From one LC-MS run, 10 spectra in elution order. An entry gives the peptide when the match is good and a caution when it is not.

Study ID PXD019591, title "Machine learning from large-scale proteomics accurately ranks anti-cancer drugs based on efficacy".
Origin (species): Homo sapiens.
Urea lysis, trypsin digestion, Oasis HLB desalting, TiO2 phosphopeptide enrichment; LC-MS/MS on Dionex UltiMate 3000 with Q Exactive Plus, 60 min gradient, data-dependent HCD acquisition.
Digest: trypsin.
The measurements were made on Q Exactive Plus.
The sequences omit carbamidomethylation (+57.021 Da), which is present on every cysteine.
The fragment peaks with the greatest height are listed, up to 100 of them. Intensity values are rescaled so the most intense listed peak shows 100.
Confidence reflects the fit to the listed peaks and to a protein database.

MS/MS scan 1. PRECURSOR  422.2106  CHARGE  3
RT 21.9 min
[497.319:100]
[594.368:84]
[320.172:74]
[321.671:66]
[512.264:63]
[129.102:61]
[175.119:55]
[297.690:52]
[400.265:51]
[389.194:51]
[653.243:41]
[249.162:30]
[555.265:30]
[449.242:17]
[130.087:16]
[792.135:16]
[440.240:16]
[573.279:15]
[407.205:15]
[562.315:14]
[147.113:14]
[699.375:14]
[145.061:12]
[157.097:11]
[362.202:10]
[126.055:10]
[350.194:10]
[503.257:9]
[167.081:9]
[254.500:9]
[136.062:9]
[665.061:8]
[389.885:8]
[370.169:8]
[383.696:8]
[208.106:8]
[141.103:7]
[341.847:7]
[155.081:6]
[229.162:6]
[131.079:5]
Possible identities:
* RYS(+79.97)PSPPPKR (50%)
* RYSPS(+79.97)PPPKR (50%)
The site of the modification is ambiguous.
Protein match: Serine/arginine repetitive matrix protein 1 (SRRM1, Q8IYB3)
Peaks accounted for for the leading candidate:
y1 175.119
y4²⁺ 249.162
y5²⁺ 297.690
b2 320.172
b3-H3PO4 389.194
y3 400.265
y4 497.319
b5-H3PO4 573.279
y5 594.368
b5-H2O 653.243

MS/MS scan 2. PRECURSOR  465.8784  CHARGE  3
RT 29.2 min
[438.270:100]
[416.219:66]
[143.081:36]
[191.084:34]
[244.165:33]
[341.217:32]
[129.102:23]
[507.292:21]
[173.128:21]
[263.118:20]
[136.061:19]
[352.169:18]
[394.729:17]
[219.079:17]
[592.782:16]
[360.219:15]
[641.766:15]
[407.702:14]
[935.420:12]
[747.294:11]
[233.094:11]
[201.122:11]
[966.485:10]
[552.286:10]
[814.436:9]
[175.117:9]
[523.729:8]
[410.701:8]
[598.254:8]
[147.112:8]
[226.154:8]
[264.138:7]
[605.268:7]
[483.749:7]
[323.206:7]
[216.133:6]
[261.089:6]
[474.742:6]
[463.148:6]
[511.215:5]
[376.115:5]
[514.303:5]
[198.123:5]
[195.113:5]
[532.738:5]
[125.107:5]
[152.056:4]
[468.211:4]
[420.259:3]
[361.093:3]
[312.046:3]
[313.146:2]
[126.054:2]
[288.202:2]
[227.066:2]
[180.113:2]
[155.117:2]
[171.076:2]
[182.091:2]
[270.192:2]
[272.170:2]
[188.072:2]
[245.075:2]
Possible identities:
* LSMEDSKS(+79.97)PPPK (99%)
Modified residues: phosphorylation on S8; Calculated mass: 1394.6153 Da; Explained intensity: 61%; Protein match: Regulation of nuclear pre-mRNA domain-containing protein 1B (RPRD1B, Q9NQG5)
Peaks accounted for:
y1-H2O 129.102
y1 147.112
a2 173.128
int SM-CO 191.084
int PP 195.113
int SK-H2O 198.123
b2 201.122
int SK 216.133
int SM 219.079
y2-H2O 226.154
int ED-H2O 227.066
int ME-CO 233.094
y2 244.165
int ED 245.075
int ME 261.089
y3-H2O 323.206
y3 341.217
int MED 376.115
y7²⁺ 410.701
y4-H2O 420.259
y4 438.270
int SMED 463.148
y8²⁺ 468.211
y9-H3PO4²⁺ 483.749
y5-H3PO4 507.292
y9-H2O²⁺ 523.729
y9²⁺ 532.738
y11-H3PO4²⁺ 592.782
y10²⁺ 598.254
y5 605.268
y11²⁺ 641.766
y8 935.420
y9-H3PO4 966.485

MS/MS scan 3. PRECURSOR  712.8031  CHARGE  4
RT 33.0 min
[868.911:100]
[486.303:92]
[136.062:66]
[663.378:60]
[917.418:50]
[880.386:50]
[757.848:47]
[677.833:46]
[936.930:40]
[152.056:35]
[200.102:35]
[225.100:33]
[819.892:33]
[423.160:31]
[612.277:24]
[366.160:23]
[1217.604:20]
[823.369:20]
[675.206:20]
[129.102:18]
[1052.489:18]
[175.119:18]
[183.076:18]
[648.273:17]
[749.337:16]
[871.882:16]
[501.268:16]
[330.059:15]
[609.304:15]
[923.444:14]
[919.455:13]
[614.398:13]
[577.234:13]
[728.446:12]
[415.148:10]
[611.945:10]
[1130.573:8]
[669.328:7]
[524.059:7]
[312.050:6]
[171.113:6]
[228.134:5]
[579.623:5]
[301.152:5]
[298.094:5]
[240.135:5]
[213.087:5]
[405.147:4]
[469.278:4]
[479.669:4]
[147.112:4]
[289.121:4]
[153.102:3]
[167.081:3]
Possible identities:
* HSES(+79.97)PGATELNMCHSNCQNKPTLR (90%)
* HS(+79.97)ESPGATELNMCHSNCQNKPTLR (5%)
The site of the modification is ambiguous.
Modified residues: phosphorylation on S4; Calculated mass: 2847.1888 Da; Explained intensity: 49%; Protein match: Mis18-binding protein 1 (MIS18BP1, Q6P0N0)
Peaks accounted for for the leading candidate:
y1 175.119
b2 225.100
int LN 228.134
b6-H3PO4²⁺ 289.121
int CH 298.094
b8-H2O²⁺ 415.148
b4-H3PO4 423.160
y4-NH3 469.278
b9-H2O²⁺ 479.669
y4 486.303
b6-H3PO4 577.234
y10²⁺ 609.304
y5 614.398
b7-H3PO4 648.273
y11-NH3²⁺ 669.328
b6 675.206
y11²⁺ 677.833
y6 728.446
y12-NH3²⁺ 749.337
y12²⁺ 757.848
y13²⁺ 823.369
y14-NH3²⁺ 871.882
y14²⁺ 880.386
y15²⁺ 936.930
y9 1130.573
y10 1217.604

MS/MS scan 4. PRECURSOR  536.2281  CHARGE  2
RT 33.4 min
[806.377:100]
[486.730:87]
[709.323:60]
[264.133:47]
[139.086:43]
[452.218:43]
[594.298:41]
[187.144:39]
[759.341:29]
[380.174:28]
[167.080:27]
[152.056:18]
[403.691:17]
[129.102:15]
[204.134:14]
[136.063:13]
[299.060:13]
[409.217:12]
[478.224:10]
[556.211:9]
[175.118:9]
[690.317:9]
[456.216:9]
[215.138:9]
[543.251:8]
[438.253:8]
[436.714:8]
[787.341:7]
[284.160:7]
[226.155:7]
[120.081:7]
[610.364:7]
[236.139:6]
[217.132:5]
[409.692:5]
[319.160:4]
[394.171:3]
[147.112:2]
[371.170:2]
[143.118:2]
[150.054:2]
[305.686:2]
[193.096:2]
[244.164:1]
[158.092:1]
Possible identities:
* TLS(+79.97)FSHDGK (99%)
Modified residues: phosphorylation on S3; Calculated mass: 1070.4434 Da; Explained intensity: 24%; Protein match: THO complex subunit 3 (THOC3, Q96J01)
Peaks accounted for:
immonium F 120.081
y1-H2O 129.102
y1 147.112
a2 187.144
y2 204.134
b2 215.138
b3-H3PO4 284.160
y3 319.160
y7-H3PO4²⁺ 380.174
y8-H3PO4²⁺ 436.714
y4 456.216
y5 543.251
y6 690.317
y7-H3PO4 759.341

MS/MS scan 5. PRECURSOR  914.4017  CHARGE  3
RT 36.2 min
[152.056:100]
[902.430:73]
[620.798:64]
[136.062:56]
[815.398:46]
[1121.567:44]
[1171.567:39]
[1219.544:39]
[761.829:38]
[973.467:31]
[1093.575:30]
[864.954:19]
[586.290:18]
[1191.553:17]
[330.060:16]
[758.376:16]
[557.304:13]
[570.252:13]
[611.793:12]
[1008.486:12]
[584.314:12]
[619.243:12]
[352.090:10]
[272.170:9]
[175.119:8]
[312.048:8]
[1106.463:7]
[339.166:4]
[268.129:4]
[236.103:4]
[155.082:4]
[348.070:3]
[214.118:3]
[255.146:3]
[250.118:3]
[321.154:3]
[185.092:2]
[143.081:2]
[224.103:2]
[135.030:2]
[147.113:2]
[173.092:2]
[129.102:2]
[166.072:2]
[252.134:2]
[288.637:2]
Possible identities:
* ATASPRPS(+79.97)SGNIPSS(+79.97)PTASGGGSPTSPR (35%)
* ATASPRPSS(+79.97)GNIPSS(+79.97)PTASGGGSPTSPR (25%)
* ATAS(+79.97)PRPSSGNIPSS(+79.97)PTASGGGSPTSPR (20%)
The site of the modification is ambiguous.
Protein match: Bridging integrator 2 (BIN2, Q9UBW5)
Peaks accounted for for the leading candidate:
b2-H2O 155.082
b2 173.092
y1 175.119
int SP 185.092
y2-NH3 255.146
y2 272.170
int PS(+79.97)S 352.090
y5 557.304
b6 584.314
y13²⁺ 586.290
y14-H3PO4²⁺ 620.798
y8 758.376
y16²⁺ 761.829
y9 815.398
y10 902.430
y11 973.467
b11-H3PO4 1008.486
b11 1106.463
b12-H3PO4 1121.567
y13 1171.567
a12 1191.553
b12 1219.544

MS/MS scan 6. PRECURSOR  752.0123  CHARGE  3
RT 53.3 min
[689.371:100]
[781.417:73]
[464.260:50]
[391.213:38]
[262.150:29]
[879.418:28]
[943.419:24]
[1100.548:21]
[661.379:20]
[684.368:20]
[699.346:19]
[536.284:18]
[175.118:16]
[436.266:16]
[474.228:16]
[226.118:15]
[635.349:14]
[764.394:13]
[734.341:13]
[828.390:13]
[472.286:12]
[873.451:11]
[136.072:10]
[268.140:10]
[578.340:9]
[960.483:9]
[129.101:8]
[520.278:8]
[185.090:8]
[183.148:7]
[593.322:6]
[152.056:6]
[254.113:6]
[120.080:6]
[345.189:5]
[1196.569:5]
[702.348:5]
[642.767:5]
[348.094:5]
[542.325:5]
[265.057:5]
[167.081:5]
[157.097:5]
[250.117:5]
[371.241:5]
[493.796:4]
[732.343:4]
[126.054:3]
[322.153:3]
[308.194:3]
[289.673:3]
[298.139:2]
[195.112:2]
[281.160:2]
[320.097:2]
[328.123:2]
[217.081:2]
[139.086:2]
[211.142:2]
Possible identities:
* (-17.03)-QRPVPQPSSAS(+79.97)LDEYTLM(+15.99)R (90%)
* (-17.03)-QRPVPQPSS(+79.97)ASLDEYTLM(+15.99)R (5%)
The site of the modification is ambiguous.
Modified residues: cyclisation to pyroglutamate on the N-terminus, phosphorylation on S11 and oxidation on M18; Calculated mass: 2253.0137 Da; Explained intensity: 60%; Protein match: Insulin receptor substrate 2 (IRS2, Q9Y4H2)
Peaks accounted for for the leading candidate:
int PS-CO 157.097
int PS-H2O 167.081
y1 175.118
int PS 185.090
int PQ 226.118
b2 268.140
b5²⁺ 281.160
y2 322.153
b6²⁺ 345.189
y3-CH4SO 371.241
a4 436.266
b4 464.260
y4-CH4SO 472.286
y4 536.284
y5-CH4SO 635.349
a6 661.379
b6 689.371
y5 699.346
y13-H3PO4²⁺ 734.341
y6-CH4SO 764.394
y6 828.390
b8 873.451
y7-CH4SO 879.418
y7 943.419
b9 960.483
b11-H3PO4 1100.548

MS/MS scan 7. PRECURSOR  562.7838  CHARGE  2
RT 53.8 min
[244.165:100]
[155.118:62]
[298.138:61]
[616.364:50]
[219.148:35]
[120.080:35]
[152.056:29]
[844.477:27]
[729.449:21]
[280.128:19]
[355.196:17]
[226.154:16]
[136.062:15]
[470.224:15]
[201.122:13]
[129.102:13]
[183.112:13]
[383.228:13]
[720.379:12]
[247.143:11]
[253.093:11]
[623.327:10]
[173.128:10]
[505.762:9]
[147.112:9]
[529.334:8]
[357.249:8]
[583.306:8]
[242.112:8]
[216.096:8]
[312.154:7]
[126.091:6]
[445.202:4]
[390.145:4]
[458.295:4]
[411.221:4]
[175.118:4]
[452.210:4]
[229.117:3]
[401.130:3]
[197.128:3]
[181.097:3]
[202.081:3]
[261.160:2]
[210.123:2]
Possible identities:
* S(+79.97)IDISATIPK (99%)
Modified residues: phosphorylation on S1; Calculated mass: 1123.5526 Da; Explained intensity: 53%; Protein match: Condensin complex subunit 2 (NCAPH, Q15003)
Peaks accounted for:
y1-H2O 129.102
y1 147.112
int IS-CO 173.128
b2-H3PO4 183.112
int IS 201.122
y2-H2O 226.154
int ID 229.117
y2 244.165
a2 253.093
b3-H3PO4 298.138
y3 357.249
int ATIP 383.228
b4-H3PO4 411.221
y4 458.295
y5 529.334
y6 616.364
y7 729.449
y8 844.477

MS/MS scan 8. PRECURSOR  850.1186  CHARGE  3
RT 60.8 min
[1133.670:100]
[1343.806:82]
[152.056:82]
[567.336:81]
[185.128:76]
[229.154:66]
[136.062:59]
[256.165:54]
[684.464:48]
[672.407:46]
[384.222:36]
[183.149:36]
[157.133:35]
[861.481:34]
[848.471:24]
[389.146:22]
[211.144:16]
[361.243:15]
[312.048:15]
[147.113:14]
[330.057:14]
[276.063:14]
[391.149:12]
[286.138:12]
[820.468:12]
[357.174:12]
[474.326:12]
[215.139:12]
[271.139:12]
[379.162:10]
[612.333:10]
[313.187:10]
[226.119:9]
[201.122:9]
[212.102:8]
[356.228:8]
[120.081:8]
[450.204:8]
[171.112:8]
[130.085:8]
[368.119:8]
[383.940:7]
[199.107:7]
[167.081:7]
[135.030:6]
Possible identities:
* IAAAGLDVTS(+79.97)PEPLPTNHPLLTLK (75%)
* IAAAGLDVT(+79.97)SPEPLPTNHPLLTLK (15%)
The site of the modification is ambiguous.
Protein match: Glyoxylate reductase/hydroxypyruvate reductase (GRHPR, Q9UBQ7)
Peaks accounted for for the leading candidate:
y1-NH3 130.085
y1 147.113
a2 157.133
int GL 171.112
int PL-CO 183.149
b2 185.128
int PT 199.107
int VT 201.122
int PL 211.144
int LT 215.139
y4-NH3²⁺ 229.154
b3 256.165
int AAAG 271.139
int GLD 286.138
int AAGL 313.187
a5 356.228
int AGLD 357.174
y3 361.243
int VTS(+79.97) 368.119
b5 384.222
y4 474.326
y10²⁺ 567.336
b7 612.333
y12²⁺ 672.407
y6 684.464
y10 1133.670
y12 1343.806

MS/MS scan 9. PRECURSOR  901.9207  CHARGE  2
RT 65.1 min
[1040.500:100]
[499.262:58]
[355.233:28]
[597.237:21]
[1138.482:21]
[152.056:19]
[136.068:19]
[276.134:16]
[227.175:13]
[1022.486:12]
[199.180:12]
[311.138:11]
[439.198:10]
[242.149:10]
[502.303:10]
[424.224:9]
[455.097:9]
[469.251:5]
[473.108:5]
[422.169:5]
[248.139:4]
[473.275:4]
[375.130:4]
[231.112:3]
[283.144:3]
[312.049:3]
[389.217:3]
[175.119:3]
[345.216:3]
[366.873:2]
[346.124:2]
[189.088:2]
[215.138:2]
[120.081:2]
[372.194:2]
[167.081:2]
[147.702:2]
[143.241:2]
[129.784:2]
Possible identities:
* LLQFYPSLEDPASS(+79.97)R (45%)
* LLQFYPSLEDPAS(+79.97)SR (45%)
The site of the modification is ambiguous.
Protein match: Linker for activation of T-cells family member 2 (LAT2, Q9GZY6)
Peaks accounted for for the leading candidate:
immonium F 120.081
y1 175.119
a2 199.180
b2 227.175
int LQ 242.149
int QF-CO 248.139
int QF 276.134
int FY-CO 283.144
int FY 311.138
b3 355.233
int LQF 389.217
int QFY 439.198
y5-H3PO4 499.262
b4 502.303
y5 597.237
y10-H3PO4 1040.500
y10 1138.482

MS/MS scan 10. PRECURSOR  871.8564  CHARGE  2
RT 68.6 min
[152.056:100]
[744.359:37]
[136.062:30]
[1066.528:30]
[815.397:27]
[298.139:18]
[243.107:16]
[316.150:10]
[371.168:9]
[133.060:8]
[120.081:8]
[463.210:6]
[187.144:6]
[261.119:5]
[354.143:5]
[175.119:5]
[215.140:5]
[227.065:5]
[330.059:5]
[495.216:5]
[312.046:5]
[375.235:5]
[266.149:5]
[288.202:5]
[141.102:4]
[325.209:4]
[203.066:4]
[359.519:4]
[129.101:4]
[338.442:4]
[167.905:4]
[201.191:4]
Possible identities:
* DSLFSS(+79.97)LAGS(+79.97)QDLSR (45%)
* DSLFS(+79.97)SLAGS(+79.97)QDLSR (45%)
The site of the modification is ambiguous.
Protein match: Rho guanine nucleotide exchange factor 18 (ARHGEF18, Q6ZSZ5)
Peaks accounted for for the leading candidate:
immonium F 120.081
y1 175.119
b2 203.066
b3-H2O 298.139
b3 316.150
y3 375.235
y7-H3PO4 744.359
y8-H3PO4 815.397